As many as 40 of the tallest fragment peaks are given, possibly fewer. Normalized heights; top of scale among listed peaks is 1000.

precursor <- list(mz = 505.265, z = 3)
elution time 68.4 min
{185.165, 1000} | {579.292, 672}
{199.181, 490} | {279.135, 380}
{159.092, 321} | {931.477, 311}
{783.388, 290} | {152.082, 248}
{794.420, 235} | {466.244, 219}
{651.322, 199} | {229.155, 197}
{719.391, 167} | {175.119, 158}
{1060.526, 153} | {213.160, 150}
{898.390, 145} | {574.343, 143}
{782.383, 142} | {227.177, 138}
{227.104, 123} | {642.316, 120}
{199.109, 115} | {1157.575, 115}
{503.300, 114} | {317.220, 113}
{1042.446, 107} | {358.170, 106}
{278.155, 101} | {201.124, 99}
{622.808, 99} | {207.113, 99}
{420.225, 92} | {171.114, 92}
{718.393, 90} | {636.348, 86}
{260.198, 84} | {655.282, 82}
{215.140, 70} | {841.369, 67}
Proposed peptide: VIGSPEH[+57.0215]YAWGIK (uncertain, 45%)
Measured neutral mass: 1512.773 Da
Labelled peaks:
260.198: y2
317.220: y3
503.300: y4
931.477: y7
466.244: y7²⁺
1060.526: y8
1157.575: y9
579.292: y9²⁺
622.808: y10²⁺
651.322: y11²⁺
213.160: b2
642.316: y11-H2O²⁺
185.165: a2
171.114: int(IG)
199.109: int(PE-CO)
227.104: int(PE)
655.282: int(PEH[+57.0215]YA)
841.369: int(PEH[+57.0215]YAW)
159.092: Imm-W

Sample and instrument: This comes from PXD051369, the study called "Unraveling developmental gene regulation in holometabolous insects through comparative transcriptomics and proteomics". Sample species: Bombyx mori. Sample details: material: whole animal; time: pupa, day 3 post-pupation; stage: pupa. Cleavage enzyme: trypsin. Acquisition details: instrument Orbitrap Exploris 480, fragmentation HCD.